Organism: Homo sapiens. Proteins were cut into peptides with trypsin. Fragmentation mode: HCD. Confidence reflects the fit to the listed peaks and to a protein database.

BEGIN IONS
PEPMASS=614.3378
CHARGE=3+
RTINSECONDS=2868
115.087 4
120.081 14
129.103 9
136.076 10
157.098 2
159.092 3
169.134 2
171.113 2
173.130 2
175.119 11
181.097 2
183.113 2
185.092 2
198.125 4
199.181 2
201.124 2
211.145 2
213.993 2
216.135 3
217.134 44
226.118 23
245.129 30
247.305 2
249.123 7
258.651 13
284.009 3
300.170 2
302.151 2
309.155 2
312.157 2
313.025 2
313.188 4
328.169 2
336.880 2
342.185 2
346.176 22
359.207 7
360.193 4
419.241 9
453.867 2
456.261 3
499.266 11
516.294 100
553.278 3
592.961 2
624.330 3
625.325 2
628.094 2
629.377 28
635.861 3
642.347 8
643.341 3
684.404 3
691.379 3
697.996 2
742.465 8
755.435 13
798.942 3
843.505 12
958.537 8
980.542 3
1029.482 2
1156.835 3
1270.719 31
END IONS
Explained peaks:
y1 +R 175.119
y3 +PF 419.241
y4 +P 516.294
y4^2+ 258.651
y5 +L 629.377
y6 +L 742.465
y7 +T 843.505
y8 +D 958.537
y11 +PSK 1270.719
y11^2+ 635.861
y14^2+ +TPQ 798.942
b2 +PF 245.129
b3 +T 346.176
y4-NH3 499.266
y12-NH3^2+ 691.379
b3-H2O 328.169
b5-H2O 553.278
a2 217.134
PS-CO internal 157.098
PS internal 185.092
PQ-CO internal 198.125
LP internal 211.145
SK internal 216.135
PQ internal 226.118
FT internal 249.123
PSK internal 313.188
PSKDTL internal 642.347
Imm-F 120.081
Top hit: PFTPQPSKDTLLPPFR
Conf.: 99%
PTMs: none | Chemical formula: C87H133N21O23 | Theoretical neutral mass: 1839.9883 Da | From protein: Apoptosis-stimulating of p53 protein 2 (TP53BP2, Q13625) | Position in protein: 584-599 | Organism: Homo sapiens | Measured neutral mass: 1839.992 Da | Residues whose order the peaks leave open: P1-F2, P4-Q5, P6-K8, P14-F15